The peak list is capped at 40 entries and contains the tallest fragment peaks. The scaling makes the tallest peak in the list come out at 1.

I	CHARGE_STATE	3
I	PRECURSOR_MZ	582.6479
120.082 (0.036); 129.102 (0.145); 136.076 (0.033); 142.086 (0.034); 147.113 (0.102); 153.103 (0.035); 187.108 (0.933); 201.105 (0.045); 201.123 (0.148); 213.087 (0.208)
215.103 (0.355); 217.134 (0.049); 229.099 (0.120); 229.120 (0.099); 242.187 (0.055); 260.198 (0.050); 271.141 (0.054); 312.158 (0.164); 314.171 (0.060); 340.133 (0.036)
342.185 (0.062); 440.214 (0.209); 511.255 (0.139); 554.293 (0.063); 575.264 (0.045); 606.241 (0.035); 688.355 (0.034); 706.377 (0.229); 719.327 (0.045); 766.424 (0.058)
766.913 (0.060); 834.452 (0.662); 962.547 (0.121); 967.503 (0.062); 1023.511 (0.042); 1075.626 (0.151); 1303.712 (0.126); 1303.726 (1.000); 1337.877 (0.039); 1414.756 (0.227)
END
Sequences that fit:
1. DVVEPMLKPQWYIK 99%
Calculated monoisotopic mass: 1744.9222 Da | Precursor mass error: -0.2 ppm | Share of listed intensity explained: 72% | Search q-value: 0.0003 | Precursor neutral mass: 1744.922 Da | Order not shown by the fragments: D1-V2, P5-M6, P9-Y12
Peak annotations: {"129.102": "y1-H2O", "136.076": "immonium Y", "147.113": "y1", "187.108": "a2", "201.105": "int(PM-CO)", "201.123": "int(VE-CO)", "215.103": "b2", "229.099": "int(PM)", "229.120": "int(VE)", "242.187": "y2-H2O", "260.198": "y2", "314.171": "b3", "342.185": "int(PML)", "575.264": "int(PQWY)", "766.424": "y12^2+", "834.452": "y6", "962.547": "y7", "1075.626": "y8", "1303.726": "y10", "1414.756": "y11-H2O"}

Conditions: The study covers Spodoptera frugiperda and Trichoplusia ni. The sample: strain: High Five; material: cells; extract: tryptic peptides, high pH reversed-phase prefractionated; method: MaxQuant Andromeda peak list, HCD FTMS. Proteolysis: trypsin. These are deconvoluted peaks, so an ion of higher charge, the precursor included, can appear at its 1+ m/z.